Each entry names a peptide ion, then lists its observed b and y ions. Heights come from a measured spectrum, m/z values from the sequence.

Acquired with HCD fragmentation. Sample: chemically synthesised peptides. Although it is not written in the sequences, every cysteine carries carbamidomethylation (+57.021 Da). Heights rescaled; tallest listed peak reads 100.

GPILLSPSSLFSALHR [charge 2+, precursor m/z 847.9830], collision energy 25
155.081	6	b2
175.119	5	y1
268.166	21	b3
312.178	6	y2
381.250	31	b4
425.262	3	y3
494.334	37	b5
496.299	2	y4
557.804	6	y10^2+
581.366	33	b6
583.331	5	y5
601.320	8	y11^2+
657.862	7	y12^2+
678.419	2	b7
714.404	22	y13^2+
730.399	8	y6
765.451	1	b8
770.946	2	y14^2+
843.484	3	y7
852.483	2	b9
930.516	3	y8
965.567	2	b10
1017.548	5	y9
1112.635	2	b11
1114.600	100	y10
1199.667	1	b12
1201.632	83	y11
1270.704	1	b13
1314.716	29	y12
1383.788	1	b14
1427.801	6	y13
1520.847	3	b15
1540.885	2	y14

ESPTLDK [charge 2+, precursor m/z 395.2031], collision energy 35
147.113	88	y1
217.082	12	b2
262.140	100	y2
287.166	100	y5^2+
314.135	9	b3
375.224	42	y3
476.271	89	y4
573.324	57	y5

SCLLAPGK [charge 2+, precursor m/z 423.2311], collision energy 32
147.113	7	y1
204.134	12	y2
243.158	1	y5^2+
248.070	31	b2
301.187	100	y3
361.154	8	b3
372.224	26	y4
379.715	1	y7^2+
474.238	1	b4
485.308	14	y5
545.275	1	b5
598.392	18	y6
758.423	1	y7

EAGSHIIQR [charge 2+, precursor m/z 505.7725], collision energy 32
175.119	87	y1
303.178	27	y2
333.706	43	y5^2+
377.222	14	y6^2+
405.733	15	y7^2+
416.262	100	y3
441.251	22	y8^2+

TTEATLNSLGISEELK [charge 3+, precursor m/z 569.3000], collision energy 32
147.113	19	y1
203.103	28	b2
260.197	14	y2
332.145	3	b3
389.239	5	y3
403.182	4	b4
518.282	8	y4
605.314	50	y5
617.314	3	b6
718.398	12	y6
731.357	3	b7
775.420	100	y7
888.504	8	y8
975.536	6	y9
1089.579	7	y10

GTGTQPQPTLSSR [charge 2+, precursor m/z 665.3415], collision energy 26
159.076	4	b2
175.119	2	y1
216.098	1	b3
262.151	2	y2
317.146	6	b4
349.183	7	y3
443.243	13	y8^2+
445.204	18	b5
462.267	2	y4
507.272	4	y9^2+
542.257	2	b6
557.796	1	y10^2+
563.315	1	y5
586.307	3	y11^2+
636.831	1	y12^2+
660.367	27	y6
670.315	5	b7
767.368	2	b8
788.426	4	y7
885.479	100	y8
1013.537	6	y9

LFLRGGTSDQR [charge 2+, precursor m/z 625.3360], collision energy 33
175.119	7	y1
261.160	7	b2
303.178	100	y2
374.244	1	b3
418.204	1	y3
438.718	1	y8^2+
474.251	1	b9^2+
495.260	1	y9^2+
505.237	1	y4
530.345	3	b4
538.280	1	b10^2+
568.794	1	y10^2+
663.306	1	y6
720.327	8	y7
745.436	1	b7
832.468	1	b8
947.495	65	b9
1075.553	2	b10

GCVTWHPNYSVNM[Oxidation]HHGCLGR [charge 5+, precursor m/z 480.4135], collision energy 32
175.119	24	y1
218.059	100	b2
232.140	17	y2
317.128	4	b3
345.224	9	y3
350.171	32	y6^2+
418.701	35	y7^2+
428.529	3	y11^3+
492.219	22	y8^2+
505.255	18	y4
549.240	45	y9^2+
553.249	21	y14^3+
562.277	83	y5
598.774	32	y10^2+
598.935	30	y15^3+
642.290	32	y11^2+
694.644	19	y17^3+
699.336	80	y6
723.822	17	y12^2+
780.843	23	y13^2+
829.370	89	y14^2+
836.394	27	y7
1097.473	4	y9

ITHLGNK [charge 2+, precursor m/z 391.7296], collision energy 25
147.113	12	y1
215.139	26	b2
261.156	6	y2
284.664	100	y5^2+
318.177	25	y3
335.188	85	y6^2+
352.198	23	b3
431.261	38	y4
465.282	3	b4
522.303	2	b5
568.320	76	y5
636.346	6	b6
669.368	60	y6

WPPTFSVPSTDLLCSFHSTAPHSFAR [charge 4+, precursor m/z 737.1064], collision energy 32
175.119	43	y1
296.156	19	y8^3+
309.161	19	y5^2+
480.257	32	y4
487.246	17	y9^2+
555.776	22	y10^2+
617.315	21	y5
672.826	18	y12^2+
711.006	22	y19^3+
714.368	100	y6
752.841	75	y13^2+
785.405	33	y7
809.383	40	y14^2+
815.409	38	b7
865.925	20	y15^2+
886.453	44	y8
923.439	38	y16^2+
924.436	21	b25^3+
973.485	94	y9
973.963	19	y17^2+
1017.479	22	y18^2+
1066.005	67	y19^2+
1110.544	39	y10
1215.568	20	b11
1504.675	30	y13

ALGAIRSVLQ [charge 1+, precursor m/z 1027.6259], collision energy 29
147.076	2	y1
185.128	1	b2
242.150	9	b3
260.160	4	y2
313.187	28	b4
426.271	17	b5
446.261	3	y4
582.372	55	b6
602.362	10	y5
669.404	15	b7
715.446	6	y6
768.473	20	b8
786.483	6	y7
843.505	8	y8
881.557	100	b9
956.589	2	y9

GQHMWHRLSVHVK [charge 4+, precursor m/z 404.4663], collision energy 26
147.113	38	y1
186.087	20	b2
192.124	5	y3^2+
246.181	18	y2
323.146	14	b3
378.519	3	b9^3+
383.240	6	y3
431.573	21	y10^3+
457.228	5	b11^3+
477.259	100	y11^3+
488.296	28	y8^2+
490.251	17	b12^3+
581.336	30	y9^2+
616.809	10	b10^2+
646.856	20	y10^2+
685.338	13	b11^2+

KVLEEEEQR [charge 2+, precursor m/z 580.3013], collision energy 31
175.119	5	y1
228.171	8	b2
303.178	7	y2
341.255	4	b3
432.220	4	y3
466.720	1	y7^2+
470.297	2	b4
516.254	1	y8^2+
561.263	9	y4
599.340	1	b5
690.305	20	y5
728.383	1	b6
819.348	29	y6
857.425	2	b7
932.432	100	y7
985.484	1	b8
1031.500	34	y8